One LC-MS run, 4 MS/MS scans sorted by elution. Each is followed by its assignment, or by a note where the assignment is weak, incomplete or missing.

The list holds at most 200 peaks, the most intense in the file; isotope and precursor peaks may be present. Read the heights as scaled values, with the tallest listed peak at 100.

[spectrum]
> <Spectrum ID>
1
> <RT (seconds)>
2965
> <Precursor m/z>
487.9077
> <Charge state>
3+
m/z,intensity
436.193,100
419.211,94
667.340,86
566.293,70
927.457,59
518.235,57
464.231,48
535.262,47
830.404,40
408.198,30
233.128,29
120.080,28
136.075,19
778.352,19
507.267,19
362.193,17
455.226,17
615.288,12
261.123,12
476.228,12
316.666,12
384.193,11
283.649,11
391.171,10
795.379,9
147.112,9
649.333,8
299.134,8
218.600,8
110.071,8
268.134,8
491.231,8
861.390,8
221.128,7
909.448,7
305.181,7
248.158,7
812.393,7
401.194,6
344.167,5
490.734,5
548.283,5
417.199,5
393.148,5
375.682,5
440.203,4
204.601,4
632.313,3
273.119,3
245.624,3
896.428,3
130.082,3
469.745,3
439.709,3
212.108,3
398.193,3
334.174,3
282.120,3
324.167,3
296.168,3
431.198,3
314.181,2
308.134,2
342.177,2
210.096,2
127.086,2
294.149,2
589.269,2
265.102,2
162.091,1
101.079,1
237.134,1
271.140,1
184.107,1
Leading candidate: unknown

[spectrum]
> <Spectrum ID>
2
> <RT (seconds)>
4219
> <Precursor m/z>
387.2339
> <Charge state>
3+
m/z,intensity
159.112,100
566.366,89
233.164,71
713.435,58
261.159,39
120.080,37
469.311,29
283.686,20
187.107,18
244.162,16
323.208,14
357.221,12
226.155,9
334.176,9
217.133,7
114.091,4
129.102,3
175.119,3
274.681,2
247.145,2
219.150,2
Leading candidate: SVFIFPPKPK, 0.50; else SVFLFPPKPK, 0.50
Mass alone cannot separate the I and L versions.
Fragment annotation for the leading candidate:
a2: 159.112
y5: 566.366
internal FI-CO: 233.164
y6: 713.435
internal FI: 261.159
imm(F): 120.080
y4: 469.311
y5++: 283.686
b2: 187.107
y2: 244.162
internal PPK: 323.208
y6++: 357.221
y2-H2O: 226.155
b3: 334.176
y1-H2O: 129.102
internal VF: 247.145
internal VF-CO: 219.150

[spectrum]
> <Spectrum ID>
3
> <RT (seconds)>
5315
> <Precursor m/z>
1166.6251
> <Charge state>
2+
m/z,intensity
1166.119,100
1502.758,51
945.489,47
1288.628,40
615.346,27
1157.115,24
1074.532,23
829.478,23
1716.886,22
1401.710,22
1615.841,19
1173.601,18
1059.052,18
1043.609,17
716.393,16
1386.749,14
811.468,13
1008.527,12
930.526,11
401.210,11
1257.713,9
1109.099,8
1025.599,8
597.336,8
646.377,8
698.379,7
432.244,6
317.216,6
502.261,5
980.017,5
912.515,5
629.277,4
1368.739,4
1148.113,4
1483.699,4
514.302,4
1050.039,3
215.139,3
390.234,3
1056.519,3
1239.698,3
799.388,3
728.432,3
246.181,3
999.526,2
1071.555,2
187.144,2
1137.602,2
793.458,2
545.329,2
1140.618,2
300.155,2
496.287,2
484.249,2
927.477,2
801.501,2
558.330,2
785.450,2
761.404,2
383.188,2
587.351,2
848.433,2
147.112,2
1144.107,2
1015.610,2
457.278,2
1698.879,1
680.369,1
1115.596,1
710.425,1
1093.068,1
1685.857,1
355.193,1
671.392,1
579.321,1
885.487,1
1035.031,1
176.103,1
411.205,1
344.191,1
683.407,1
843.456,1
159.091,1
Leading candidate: unknown

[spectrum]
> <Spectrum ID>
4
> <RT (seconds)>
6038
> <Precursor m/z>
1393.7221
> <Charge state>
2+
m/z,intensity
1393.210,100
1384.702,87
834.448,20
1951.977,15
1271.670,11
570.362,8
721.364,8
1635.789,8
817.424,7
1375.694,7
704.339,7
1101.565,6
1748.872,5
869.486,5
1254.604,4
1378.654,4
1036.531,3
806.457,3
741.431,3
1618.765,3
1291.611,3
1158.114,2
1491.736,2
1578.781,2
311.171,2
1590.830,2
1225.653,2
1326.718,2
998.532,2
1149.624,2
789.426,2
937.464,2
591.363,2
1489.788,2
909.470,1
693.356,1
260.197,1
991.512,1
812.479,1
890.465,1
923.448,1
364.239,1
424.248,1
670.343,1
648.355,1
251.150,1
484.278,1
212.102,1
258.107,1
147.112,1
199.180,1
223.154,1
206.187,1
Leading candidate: QDGGIIHLPTYTYTNLEGAGNPNVIK selected as M+1, 0.90
Backbone bonds with an ion: 16 of 25
Fragment annotation:
precursor++: 1393.210
precursor-NH3++: 1384.702
b8: 834.448
y18: 1951.977
y24++: 1271.670
y5: 570.362
b7: 721.364
b8-NH3: 817.424
b7-NH3: 704.339
y20++: 1101.565
y9: 869.486
b24-H2O++: 1254.604
a8: 806.457
y7: 741.431
y21++: 1158.114
internal PNV: 311.171
y15: 1590.830
y12: 1225.653
y13: 1326.718
y10: 998.532
y14: 1489.788
y2: 260.197
y8: 812.479
internal IH: 251.150
internal NP: 212.102
internal EGA: 258.107
y1: 147.112
internal IH-CO: 223.154

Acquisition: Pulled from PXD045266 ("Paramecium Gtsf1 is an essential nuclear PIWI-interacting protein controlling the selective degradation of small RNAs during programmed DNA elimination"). The sample derives from Paramecium triaurelia. The study asks how germline-specific scnRNAs are selected during programmed DNA elimination in Paramecium and identifies Gtsf1 as a Ptiwi09 partner. For the proteomics, 3xFLAG-Ptiwi09-expressing cells and non-transformed control cells near the onset of autogamy were used for anti-FLAG immunoprecipitation. Co-purified proteins were compared by label-free MS: four Ptiwi09 IP replicates against two control IP replicates. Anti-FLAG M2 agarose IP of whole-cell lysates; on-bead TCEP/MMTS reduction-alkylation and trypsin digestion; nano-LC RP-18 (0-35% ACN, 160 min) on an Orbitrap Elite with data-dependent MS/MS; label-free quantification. Conditions of this sample: strain: 51; material: whole cells; time: about 1.5 h before onset of autogamy; extract: anti-FLAG immunoprecipitation. Proteolysis: trypsin. Instrument for these spectra: LTQ Orbitrap Elite.